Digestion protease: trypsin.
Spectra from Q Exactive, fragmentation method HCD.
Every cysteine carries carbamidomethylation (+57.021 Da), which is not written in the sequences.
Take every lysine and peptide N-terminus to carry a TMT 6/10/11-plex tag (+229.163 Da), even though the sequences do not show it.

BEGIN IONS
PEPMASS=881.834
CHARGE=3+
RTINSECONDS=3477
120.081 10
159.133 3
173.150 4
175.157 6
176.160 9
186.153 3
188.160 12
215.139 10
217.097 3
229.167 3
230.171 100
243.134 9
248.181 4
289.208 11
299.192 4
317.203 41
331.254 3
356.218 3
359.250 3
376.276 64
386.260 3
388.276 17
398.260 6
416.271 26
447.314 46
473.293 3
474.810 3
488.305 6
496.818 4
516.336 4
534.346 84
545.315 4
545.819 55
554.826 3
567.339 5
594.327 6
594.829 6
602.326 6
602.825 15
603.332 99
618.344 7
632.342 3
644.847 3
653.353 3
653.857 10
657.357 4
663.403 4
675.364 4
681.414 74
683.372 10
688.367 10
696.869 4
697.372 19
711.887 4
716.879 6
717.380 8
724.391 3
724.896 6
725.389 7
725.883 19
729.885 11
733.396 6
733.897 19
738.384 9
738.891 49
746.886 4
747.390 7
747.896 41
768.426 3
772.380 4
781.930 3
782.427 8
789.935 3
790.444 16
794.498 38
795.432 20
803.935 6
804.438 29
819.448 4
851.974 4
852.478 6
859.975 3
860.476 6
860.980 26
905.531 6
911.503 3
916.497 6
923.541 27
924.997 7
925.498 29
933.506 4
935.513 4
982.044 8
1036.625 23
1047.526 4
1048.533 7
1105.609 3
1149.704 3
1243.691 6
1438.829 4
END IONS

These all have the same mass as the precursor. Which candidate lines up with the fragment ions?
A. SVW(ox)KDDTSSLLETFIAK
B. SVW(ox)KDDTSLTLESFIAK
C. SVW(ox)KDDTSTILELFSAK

Answer: C, SVW(ox)KDDTSTILELFSAK. Matching the b and y ions to the spectrum gives 11 for A, 17 for B and 22 for C.

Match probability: 90%
Peak assignments: whole tag = 230.171, b6(2+) = 603.332, y3 = 534.346, y4 = 681.414, y1 = 376.276, b5(2+) = 545.819, b9-H2O(2+) = 738.891, y2 = 447.314, b1 = 317.203, b9(2+) = 747.896, y5 = 794.498, b10(2+) = 804.438, b12(2+) = 925.498, y6 = 923.541, b11(2+) = 860.980, b2 = 416.271, y7 = 1036.625, b10-H2O(2+) = 795.432, b8(2+) = 697.372, a2 = 388.276, a1 = 289.208, F immonium = 120.081, internal TI = 215.139, b8-H2O(2+) = 688.367, b7(2+) = 653.857, internal LE = 243.134, b13(2+) = 982.044, b3 = 618.344, y6-H2O = 905.531, b4(2+) = 488.305, b6-H2O(2+) isotope = 594.829, b6-H2O(2+) = 594.327, b12-H2O(2+) = 916.497, b2-H2O = 398.260, b11-H2O(2+) isotope = 852.478, b11-H2O(2+) = 851.974, y11 = 1438.829, y4-H2O = 663.403, internal W(ox)KD = 675.364, y3-H2O = 516.336, internal ILE = 356.218, y8 = 1149.704, internal KD = 473.293, y1-NH3 = 359.250, y12-H2O(2+) = 768.426, y15-H2O(2+) = 1105.609, b7-H2O(2+) = 644.847